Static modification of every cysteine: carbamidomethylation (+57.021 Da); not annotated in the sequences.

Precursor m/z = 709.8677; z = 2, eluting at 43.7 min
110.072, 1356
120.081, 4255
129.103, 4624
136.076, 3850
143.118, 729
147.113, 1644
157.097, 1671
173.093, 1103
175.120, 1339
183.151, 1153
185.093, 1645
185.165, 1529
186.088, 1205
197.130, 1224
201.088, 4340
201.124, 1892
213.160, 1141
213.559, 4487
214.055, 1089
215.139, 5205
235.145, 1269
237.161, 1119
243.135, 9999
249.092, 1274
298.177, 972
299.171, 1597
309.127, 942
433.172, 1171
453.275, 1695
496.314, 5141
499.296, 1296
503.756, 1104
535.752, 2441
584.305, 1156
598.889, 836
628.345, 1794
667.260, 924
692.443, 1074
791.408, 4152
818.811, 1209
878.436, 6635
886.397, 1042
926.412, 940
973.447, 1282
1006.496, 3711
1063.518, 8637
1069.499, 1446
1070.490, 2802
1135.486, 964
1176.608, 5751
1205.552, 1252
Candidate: IEIGQSYENRPL
How sure: 0.99
PTMs: none
Monoisotopic mass: 1417.7201 Da
Explained intensity: 45%
Cleavages seen: 6 of 11
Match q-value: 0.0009
Cleavage: one end was not made by the enzyme
Order not shown by the fragments: I1-E2, S6-Y7, N9-L12
Matched peaks:
mz,ion
136.076,imm Y
186.088,int(GQ)
215.139,a2
243.135,b2
299.171,int(IGQ)
499.296,y4
503.756,y8++
628.345,y5
791.408,b7
878.436,y7
1006.496,y8
1063.518,y9
1176.608,y10

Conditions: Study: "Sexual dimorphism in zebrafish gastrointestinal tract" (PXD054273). In terms of species, the sample is from Danio rerio. Experimental condition: material: gastrointestinal tract. Enzyme: trypsin. Run on Q Exactive HF, fragmented with HCD.